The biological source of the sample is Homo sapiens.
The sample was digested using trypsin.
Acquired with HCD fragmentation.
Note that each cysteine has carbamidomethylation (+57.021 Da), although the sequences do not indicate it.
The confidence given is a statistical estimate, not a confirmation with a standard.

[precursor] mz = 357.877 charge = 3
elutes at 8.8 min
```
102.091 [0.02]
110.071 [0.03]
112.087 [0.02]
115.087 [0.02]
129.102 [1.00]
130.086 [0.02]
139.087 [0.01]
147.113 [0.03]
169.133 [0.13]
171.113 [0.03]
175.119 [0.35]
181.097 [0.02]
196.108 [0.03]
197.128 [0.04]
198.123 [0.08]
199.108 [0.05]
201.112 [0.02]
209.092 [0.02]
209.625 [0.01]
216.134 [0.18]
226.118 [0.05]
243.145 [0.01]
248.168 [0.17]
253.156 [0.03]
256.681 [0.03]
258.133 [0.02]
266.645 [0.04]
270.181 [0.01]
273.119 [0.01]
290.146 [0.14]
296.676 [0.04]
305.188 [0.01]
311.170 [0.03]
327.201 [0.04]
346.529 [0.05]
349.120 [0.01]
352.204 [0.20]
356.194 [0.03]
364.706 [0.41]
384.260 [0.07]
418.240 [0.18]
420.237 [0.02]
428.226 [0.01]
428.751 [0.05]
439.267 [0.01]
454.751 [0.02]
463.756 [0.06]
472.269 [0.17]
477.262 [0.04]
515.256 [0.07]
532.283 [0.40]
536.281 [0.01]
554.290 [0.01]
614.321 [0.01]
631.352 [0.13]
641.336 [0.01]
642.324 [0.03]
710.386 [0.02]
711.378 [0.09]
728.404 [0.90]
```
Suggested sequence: KSKPVNKDR - probable
Elemental formula: C45H82N16O14
From protein: Small nuclear ribonucleoprotein Sm D2 (SNRPD2, P62316)
Order not fixed by the main ion series: none
Matched peaks: [(112.09, "immonium R-17"), (169.13, "int. PV-28"), (175.12, "y1"), (197.13, "int. PV"), (198.12, "b2-18"), (199.11, "b2-17"), (201.11, "y3-17^2+"), (209.63, "y3^2+"), (216.13, "b2"), (243.15, "int. NK"), (258.13, "y4-17^2+"), (266.65, "y4^2+"), (273.12, "y2-17"), (290.15, "y2"), (311.17, "int. PVN"), (327.20, "b3-17"), (352.20, "prec-17^3+"), (356.19, "y6-17^2+"), (364.71, "y6^2+"), (418.24, "y3"), (420.24, "y7-17^2+"), (428.75, "y7^2+"), (439.27, "int. KPVN"), (463.76, "y8-17^2+"), (472.27, "y8^2+"), (515.26, "y4-17"), (532.28, "y4"), (554.29, "int. PVNKD"), (614.32, "y5-17"), (631.35, "y5"), (711.38, "y6-17"), (728.40, "y6")]